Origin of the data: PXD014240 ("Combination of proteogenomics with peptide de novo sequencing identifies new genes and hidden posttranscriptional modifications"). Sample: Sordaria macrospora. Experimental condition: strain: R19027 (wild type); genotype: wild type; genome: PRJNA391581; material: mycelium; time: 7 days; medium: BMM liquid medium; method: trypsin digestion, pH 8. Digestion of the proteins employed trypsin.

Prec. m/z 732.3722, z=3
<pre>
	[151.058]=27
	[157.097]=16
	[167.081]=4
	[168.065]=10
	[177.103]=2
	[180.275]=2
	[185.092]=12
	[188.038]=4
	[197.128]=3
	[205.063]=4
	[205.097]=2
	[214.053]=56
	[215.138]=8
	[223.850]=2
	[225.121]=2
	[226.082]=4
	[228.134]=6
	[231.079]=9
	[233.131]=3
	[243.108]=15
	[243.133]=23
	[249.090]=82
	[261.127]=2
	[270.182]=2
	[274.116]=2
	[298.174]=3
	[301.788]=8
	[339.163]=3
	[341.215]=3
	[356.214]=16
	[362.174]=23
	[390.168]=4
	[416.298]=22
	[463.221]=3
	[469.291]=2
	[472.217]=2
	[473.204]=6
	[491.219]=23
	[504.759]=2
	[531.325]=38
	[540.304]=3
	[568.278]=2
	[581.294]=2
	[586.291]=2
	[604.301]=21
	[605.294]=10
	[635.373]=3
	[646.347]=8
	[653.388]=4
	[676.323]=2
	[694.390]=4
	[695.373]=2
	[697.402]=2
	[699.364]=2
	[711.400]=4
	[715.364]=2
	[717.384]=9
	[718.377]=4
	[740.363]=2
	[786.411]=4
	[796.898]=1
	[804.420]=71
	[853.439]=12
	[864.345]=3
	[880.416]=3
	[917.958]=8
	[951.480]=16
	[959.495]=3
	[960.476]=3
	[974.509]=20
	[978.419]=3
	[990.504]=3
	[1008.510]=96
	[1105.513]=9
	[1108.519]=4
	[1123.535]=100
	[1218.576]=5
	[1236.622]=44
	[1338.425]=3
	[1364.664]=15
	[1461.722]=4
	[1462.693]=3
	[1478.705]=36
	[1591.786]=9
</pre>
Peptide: TM(+15.99)LELLNQLDGFASDDRIK, confident
Modifications: oxidation on M2; Formula: C94H155N25O33S; Theoretical neutral mass: 2194.0940 Da; Intensity explained: 66%; Backbone bonds with an ion: 13 of 18; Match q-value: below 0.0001; Organism: Sordaria macrospora; Measured neutral mass: 2194.095 Da; Residues the ladder does not order: T1-M2, N7-Q8, A13-S14, R17-K19
Annotation:
177.103: internal-GF-CO
185.092: b2-CH4SO
205.097: internal-GF
215.138: internal-LE-CO
225.121: internal-LE-H2O
228.134: internal-LN
231.079: b2-H2O
233.131: internal-M(+15.99)L-CO
243.108: internal-NQ
243.133: internal-LE
249.090: b2
261.127: internal-M(+15.99)L
298.174: b3-CH4SO
341.215: internal-LLN
362.174: b3
390.168: internal-M(+15.99)LE
416.298: y3
463.221: a4
473.204: b4-H2O
491.219: b4
504.759: y9^2
531.325: y4
540.304: b5-CH4SO
586.291: b5-H2O
604.301: b5
646.347: y5
653.388: b6-CH4SO
717.384: b6
786.411: y7-H2O
804.420: y7
951.480: y8
959.495: b8
990.504: y9-H2O
1008.510: y9
1123.535: y10
1236.622: y11